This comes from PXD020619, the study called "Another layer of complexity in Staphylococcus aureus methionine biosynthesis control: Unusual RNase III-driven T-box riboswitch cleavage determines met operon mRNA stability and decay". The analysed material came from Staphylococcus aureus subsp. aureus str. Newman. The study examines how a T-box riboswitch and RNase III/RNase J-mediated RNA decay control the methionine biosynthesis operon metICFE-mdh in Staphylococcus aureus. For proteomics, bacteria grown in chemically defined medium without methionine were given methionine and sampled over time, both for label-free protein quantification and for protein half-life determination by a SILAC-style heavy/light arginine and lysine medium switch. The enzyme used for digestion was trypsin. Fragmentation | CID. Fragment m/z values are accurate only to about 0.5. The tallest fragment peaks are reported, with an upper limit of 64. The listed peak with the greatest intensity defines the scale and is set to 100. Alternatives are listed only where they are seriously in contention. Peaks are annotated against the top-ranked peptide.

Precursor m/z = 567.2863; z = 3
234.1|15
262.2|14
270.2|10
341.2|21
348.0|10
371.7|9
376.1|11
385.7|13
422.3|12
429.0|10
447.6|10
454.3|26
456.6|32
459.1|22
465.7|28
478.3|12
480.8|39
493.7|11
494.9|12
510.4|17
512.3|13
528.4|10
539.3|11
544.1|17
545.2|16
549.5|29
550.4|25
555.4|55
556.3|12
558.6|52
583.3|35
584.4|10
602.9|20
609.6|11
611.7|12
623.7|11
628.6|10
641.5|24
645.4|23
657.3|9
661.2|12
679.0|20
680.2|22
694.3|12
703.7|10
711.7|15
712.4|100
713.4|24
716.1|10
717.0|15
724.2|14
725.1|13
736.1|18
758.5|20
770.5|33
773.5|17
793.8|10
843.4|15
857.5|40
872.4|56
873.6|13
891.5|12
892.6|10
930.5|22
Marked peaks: y2 +DK(+8) = 270.2; y3 +A = 341.2; y4 +I = 454.3; y5 +E = 583.3; y6 +E = 712.4; y7 +M = 843.4; y7++ = 422.3; y8 +S = 930.5; y8++ = 465.7; b4 = 478.3; b5 +Y = 641.5; b6 +E = 770.5; b7 +S = 857.5; b8++ +M = 494.9; b12++ = 716.1; b13++ +D = 773.5; y5 isotope = 584.4; y6 isotope = 713.4
Possible identities:
1) IK(+8)DIYESMEEIADK(+8) (99%)
PTMs: a heavy SILAC label on K2 and a heavy SILAC label on K14; Precursor mass error: +0.8 ppm; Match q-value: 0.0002; Protein: Uncharacterized protein (NWMN_0632, A0A0H3K7D8); Position in protein: 176-189; Species: Staphylococcus aureus; Measured neutral mass: 1698.837 Da